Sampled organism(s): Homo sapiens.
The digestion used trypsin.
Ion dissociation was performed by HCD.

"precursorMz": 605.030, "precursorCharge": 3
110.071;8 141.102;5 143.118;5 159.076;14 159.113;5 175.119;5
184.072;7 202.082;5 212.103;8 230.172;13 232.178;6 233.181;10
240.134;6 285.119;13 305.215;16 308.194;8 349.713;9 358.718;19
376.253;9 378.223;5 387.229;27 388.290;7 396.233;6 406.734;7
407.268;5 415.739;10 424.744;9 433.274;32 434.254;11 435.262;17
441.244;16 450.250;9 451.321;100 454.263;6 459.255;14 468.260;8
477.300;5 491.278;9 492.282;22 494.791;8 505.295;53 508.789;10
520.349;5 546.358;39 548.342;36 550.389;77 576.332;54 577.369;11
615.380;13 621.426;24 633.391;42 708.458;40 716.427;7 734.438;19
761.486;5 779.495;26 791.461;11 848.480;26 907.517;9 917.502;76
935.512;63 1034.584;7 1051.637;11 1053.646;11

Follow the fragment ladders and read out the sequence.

The precursor m/z of 605.030 at charge 3+ translates to a neutral mass of 1812.068 Da.

y ladder, starting at 19.018 for water plus a proton, read from the C-terminus:
y1 451.321: +432.303 = K(+304.21)
y2 550.389: +99.068 = V
y3 621.426: +71.037 = A
y4 708.458: +87.032 = S
y5 779.495: +71.037 = A
From the final y ion to the whole peptide (MH+): 1033.58 = residues left unassigned

b series read N-terminus first; origin at a proton (1.007):
b1 433.274: +432.267 = Q with the terminal +304.21
b2 546.358: +113.084 = L/I
b3 633.391: +87.033 = S
b4 734.438: +101.047 = T
b5 791.461: +57.023 = G
b6 848.480: +57.019 = G
b7 935.512: +87.032 = S
b8 1034.584: +99.072 = V

Result: [+304.2071]-QLSTGGSVASAVK[+304.2071], 1812.060 Da (calculated). The masses do not tell L from I, so that choice is not read from the ladders.

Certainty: firm
What each peak is: 159.076: internal TG | 184.072: internal GGS-H2O | 202.082: internal GGS | 305.215: tag ion | 433.274: b1 | 451.321: y1 | 546.358: b2 | 550.389: y2 | 615.380: b3-H2O | 621.426: y3 | 633.391: b3 | 708.458: y4 | 716.427: b4-H2O | 734.438: b4 | 761.486: y5-H2O | 779.495: y5 | 791.461: b5 | 848.480: b6 | 907.517: a7 | 917.502: b7-H2O | 935.512: b7 | 1034.584: b8